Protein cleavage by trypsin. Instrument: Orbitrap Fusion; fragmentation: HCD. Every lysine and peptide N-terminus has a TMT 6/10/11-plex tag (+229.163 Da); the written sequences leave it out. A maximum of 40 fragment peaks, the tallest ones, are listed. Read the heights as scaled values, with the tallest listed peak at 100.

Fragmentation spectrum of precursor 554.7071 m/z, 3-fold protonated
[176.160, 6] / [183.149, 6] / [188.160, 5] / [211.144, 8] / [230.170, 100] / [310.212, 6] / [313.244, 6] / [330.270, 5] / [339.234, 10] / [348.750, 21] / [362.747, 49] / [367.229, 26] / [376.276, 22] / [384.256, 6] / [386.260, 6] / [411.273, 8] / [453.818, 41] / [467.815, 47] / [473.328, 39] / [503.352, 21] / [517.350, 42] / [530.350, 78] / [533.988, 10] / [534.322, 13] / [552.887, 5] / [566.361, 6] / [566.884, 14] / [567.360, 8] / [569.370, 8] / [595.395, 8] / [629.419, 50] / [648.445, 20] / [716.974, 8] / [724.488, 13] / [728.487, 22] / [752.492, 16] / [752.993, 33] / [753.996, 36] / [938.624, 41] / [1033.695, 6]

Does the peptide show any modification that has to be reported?
No modifications to list.

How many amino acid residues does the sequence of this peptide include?
9 residues.

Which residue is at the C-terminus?
K (lysine).

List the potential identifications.
HKPIVVGPK
Confidence: very strong, 99%

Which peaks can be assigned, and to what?
376.276 y1, 473.328 y2, 530.350 y3, 629.419 y4, 728.487 y5, 938.624 y7, 648.445 y8(2+), 367.229 b1, 724.488 b2, 362.747 b2(2+), 411.273 b3(2+), 467.815 b4(2+), 1033.695 b5, 517.350 b5(2+), 566.884 b6(2+), 595.395 b7(2+), 339.234 a1, 183.149 int. PI-28, 211.144 int. PI, 310.212 int. PIV, 230.170 intact tag

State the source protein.
LD31448p (Dmel\CG8149, Q9VHC8), residues 159 to 167.

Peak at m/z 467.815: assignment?
The peak at m/z 467.815 is the ion b4(2+), which here means the first 4 residues (HKPI), charge 2+.

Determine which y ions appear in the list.
y1, y2, y3, y4, y5, y7 and y8.